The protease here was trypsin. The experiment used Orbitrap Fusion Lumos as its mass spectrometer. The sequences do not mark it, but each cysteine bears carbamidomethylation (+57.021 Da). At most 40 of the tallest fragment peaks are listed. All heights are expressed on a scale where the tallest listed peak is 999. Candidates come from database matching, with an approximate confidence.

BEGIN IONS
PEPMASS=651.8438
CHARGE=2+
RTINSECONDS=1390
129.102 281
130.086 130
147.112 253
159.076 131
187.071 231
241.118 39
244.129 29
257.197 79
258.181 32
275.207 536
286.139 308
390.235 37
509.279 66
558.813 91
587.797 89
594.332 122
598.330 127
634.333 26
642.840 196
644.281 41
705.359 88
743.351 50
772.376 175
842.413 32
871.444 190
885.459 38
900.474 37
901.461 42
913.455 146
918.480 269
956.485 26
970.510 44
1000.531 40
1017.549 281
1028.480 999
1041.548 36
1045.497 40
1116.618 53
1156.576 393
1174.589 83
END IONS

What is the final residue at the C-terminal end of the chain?
K = lysine.

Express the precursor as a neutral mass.
Using (m/z − 1.00728) × 2, the mass is 1301.673 Da.

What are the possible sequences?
{"DAVVGRPSMDKK": "very strong"}

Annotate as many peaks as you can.
1028.480: b10
275.207: y2
1156.576: b11
286.139: b3
129.102: y1-H2O
1017.549: y9
918.480: y8
147.112: y1
187.071: b2
642.840: precursor-H2O++
913.455: b9
159.076: a2
130.086: y1-NH3
598.330: b6
594.332: y11++
558.813: y10++
705.359: y6
257.197: y2-H2O
509.279: y9++
1116.618: y10
901.461: y8-NH3
1000.531: y9-NH3
885.459: a9
900.474: y8-H2O
390.235: y3
258.181: y2-NH3
244.129: internal-DK

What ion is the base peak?
m/z 1028.480 is identified as b10, representing the first 10 residues (DAVVGRPSMD), charge 1+.

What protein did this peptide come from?
Atlastin-3 (ATL3, Q6DD88), residues 528 to 539.

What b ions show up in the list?
b2, b3, b6, b9, b10 and b11.